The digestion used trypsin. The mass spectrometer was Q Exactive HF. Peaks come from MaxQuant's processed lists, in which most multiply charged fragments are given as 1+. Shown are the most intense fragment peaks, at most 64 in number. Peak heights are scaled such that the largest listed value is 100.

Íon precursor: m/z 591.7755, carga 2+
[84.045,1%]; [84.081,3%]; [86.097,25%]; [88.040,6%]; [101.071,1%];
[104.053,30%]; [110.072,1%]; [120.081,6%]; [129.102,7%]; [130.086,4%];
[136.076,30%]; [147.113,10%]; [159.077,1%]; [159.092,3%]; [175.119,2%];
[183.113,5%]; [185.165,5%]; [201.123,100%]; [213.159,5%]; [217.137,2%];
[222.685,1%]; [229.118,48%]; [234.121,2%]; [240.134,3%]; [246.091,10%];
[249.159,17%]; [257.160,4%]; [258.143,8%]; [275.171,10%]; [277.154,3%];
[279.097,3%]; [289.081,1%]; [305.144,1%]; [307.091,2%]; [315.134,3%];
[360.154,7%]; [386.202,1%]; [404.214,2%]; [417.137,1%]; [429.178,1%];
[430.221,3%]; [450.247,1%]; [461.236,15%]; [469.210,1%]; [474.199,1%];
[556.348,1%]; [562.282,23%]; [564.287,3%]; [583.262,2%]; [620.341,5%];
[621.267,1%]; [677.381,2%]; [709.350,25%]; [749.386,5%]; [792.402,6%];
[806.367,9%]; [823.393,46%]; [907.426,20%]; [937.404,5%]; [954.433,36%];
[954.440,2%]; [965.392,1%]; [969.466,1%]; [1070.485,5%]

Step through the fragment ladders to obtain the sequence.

The precursor m/z of 591.7755 at charge 2+ translates to a neutral mass of 1181.536 Da.

From the C-terminus, the y series, with water plus one proton (19.018) as its origin:
y1 147.113: +128.095 = K
y2 275.171: +128.058 = Q
y3 404.214: +129.043 = E
y4 461.236: +57.022 = G
y5 562.282: +101.046 = T
y6 709.350: +147.068 = F
y7 823.393: +114.043 = N
y8 954.433: +131.040 = M
From the last y ion up to MH+: 228.11 = a gap that may be D + L/I, or E + V, or M + P (this step gives no order)

Start at 1.007 (a proton) and follow the b series from the N-terminus:
b2 229.118: +228.111 = a gap that may be D + L/I, or E + V, or M + P (this step gives no order)
b3 360.154: +131.036 = M
b4 474.199: +114.045 = N
b5 621.267: +147.068 = F

These singly charged ions give only part of the sequence: <gap 228.111>MNFTGEQK.

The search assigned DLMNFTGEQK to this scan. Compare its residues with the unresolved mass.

- DL: calculated 228.111, observed 228.111
The peptide's calculated mass is 1181.539 Da.

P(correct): 0.99
Annotation: 147.113 (y1), 275.171 (y2), 404.214 (y3), 461.236 (y4), 562.282 (y5), 709.350 (y6), 823.393 (y7), 954.433 (y8), 229.118 (b2), 360.154 (b3), 474.199 (b4), 621.267 (b5), 129.102 (y1-H2O), 130.086 (y1-NH3), 257.160 (y2-H2O), 258.143 (y2-NH3), 386.202 (y3-H2O), 806.367 (y7-NH3), 937.404 (y8-NH3), 469.210 (y8-NH3++), 88.040 (a1), 201.123 (a2), 583.262 (prec-NH3++), 159.077 (int(TG)), 246.091 (int(MN)), 84.045 (imm. E-H2O), 84.081 (imm. K-NH3), 86.097 (imm. L/I), 101.071 (imm. Q), 104.053 (imm. M), 120.081 (imm. F)